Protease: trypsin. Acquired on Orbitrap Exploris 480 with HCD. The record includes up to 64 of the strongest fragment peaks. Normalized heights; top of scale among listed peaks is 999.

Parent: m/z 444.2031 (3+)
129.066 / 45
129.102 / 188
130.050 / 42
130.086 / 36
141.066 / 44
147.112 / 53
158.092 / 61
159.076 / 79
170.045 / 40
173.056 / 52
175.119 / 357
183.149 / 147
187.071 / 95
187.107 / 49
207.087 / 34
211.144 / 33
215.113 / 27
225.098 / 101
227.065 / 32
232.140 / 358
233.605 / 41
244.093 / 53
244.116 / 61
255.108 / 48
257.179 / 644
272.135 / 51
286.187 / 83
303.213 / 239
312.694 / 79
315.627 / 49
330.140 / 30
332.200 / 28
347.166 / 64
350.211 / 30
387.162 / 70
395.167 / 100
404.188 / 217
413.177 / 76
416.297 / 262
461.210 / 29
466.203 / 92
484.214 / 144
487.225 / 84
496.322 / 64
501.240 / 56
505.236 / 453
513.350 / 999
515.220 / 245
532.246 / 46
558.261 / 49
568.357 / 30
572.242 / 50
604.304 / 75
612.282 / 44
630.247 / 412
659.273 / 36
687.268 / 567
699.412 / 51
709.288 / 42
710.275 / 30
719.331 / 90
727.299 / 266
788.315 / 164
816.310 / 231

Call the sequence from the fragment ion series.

The uncharged mass of the precursor at m/z 444.2031 (3+) is 1329.587 Da.

y ions read from the C-terminal end; the starting point is water plus a proton (19.018):
y1 175.119: +156.101 = R
y2 232.140: +57.021 = G
y3 347.166: +115.026 = a mass that would fit D
y4 404.188: +57.022 = G
y5 505.236: +101.048 = T
y6 604.304: +99.068 = V
y7 719.331: +115.027 = D
Gap from the last y ion to MH+: 611.26 = an unassigned stretch

b-ion ladder, read starting at the N-terminus, from a single proton (1.007):
b2 225.098: +224.091 = maybe H + S; order not shown
b4 413.177: +188.079 = maybe G + M, or S + T; order not shown
b5 484.214: +71.037 = A
b7 727.299: +243.085 = maybe D + Q, or E + N, or G + W; order not shown

b 484.214 plus y 719.331 differs from the neutral mass plus two protons by 128.06 = Q

Result: {224.091}{188.079}AQDVTG{115.026}GR, incomplete where a mass is shown.

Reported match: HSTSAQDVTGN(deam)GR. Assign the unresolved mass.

- HS: calculated 224.091, observed 224.091
- TS: calculated 188.080, observed 188.079
- N(deam): calculated 115.027, observed 115.026
Its calculated mass is 1329.591 Da, and the precursor gives 1329.587.

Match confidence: firm, 99%
Ions assigned:
y1	175.119
y2	232.140
y3	347.166
y4	404.188
y5	505.236
y6	604.304
y7	719.331
b2	225.098
b4	413.177
b5	484.214
b7	727.299
y1-NH3	158.092
y2-NH3	215.113
y3-NH3	330.140
y4-NH3	387.162
y5-H2O	487.225
y5-H2O++	244.116
b2-H2O	207.087
b4-H2O	395.167
b5-H2O	466.203
b5-H2O++	233.605
b7-H2O	709.288
b7-NH3	710.275